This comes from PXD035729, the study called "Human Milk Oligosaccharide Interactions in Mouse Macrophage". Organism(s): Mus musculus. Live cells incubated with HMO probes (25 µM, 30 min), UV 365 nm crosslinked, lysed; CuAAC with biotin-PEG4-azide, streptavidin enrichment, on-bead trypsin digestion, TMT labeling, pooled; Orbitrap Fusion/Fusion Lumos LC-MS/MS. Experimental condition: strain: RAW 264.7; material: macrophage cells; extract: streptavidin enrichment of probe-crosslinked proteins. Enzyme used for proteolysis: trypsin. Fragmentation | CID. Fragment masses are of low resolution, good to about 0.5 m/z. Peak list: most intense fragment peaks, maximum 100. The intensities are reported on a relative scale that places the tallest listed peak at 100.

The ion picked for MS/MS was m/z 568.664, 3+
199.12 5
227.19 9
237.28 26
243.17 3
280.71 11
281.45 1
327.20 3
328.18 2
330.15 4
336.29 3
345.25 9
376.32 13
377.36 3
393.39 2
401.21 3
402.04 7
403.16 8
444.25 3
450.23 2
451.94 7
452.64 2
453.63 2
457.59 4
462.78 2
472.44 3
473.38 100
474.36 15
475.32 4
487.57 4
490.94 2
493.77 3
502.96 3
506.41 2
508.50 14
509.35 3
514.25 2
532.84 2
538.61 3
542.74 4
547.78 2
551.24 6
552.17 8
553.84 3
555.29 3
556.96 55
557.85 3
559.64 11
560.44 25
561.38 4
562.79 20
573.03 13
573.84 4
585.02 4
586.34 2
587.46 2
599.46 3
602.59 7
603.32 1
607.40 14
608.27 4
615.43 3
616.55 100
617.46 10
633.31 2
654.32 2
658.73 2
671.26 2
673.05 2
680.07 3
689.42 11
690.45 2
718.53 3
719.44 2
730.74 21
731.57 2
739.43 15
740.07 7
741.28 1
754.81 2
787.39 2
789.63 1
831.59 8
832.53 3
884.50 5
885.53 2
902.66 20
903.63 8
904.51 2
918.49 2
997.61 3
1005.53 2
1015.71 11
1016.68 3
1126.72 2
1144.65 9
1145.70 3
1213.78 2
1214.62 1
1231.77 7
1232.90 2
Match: ILTFDQLALESPK[+229.1629]
P(correct): 98%
Next best: none in contention
Theoretical neutral mass: 1702.9708 Da
Explained intensity: 64%
Cleavages seen: 9 of 12
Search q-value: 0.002
Source protein: Large ribosomal subunit protein eL18 (Rpl18, P35980)
Position in protein: 120-132
Neutral mass: 1702.970 Da
Residues whose order the peaks leave open: T3-F4, D5-Q6
Labelled peaks: 227.19 b2, 237.28 y2^2+, 280.71 y3^2+, 345.25 y4^2+, 376.32 y1, 377.36 y1 M+1, 451.94 b8^2+, 473.38 y2, 474.36 y2 M+1, 508.50 b9^2+, 560.44 y3, 561.38 y3 M+1, 562.79 precursor-H2O^3+, 573.03 b10^2+, 607.40 b11-H2O^2+, 615.43 y9^2+, 616.55 b11^2+, 689.42 y4, 690.45 y4 M+1, 718.53 b6, 719.44 b6 M+1, 739.43 y11^2+, 831.59 b7, 832.53 b7 M+1, 884.50 b8-H2O, 902.66 b8, 903.63 b8 M+1, 997.61 b9-H2O, 1015.71 b9, 1016.68 b9 M+1, 1144.65 b10, 1145.70 b10 M+1, 1231.77 b11, 1232.90 b11 M+1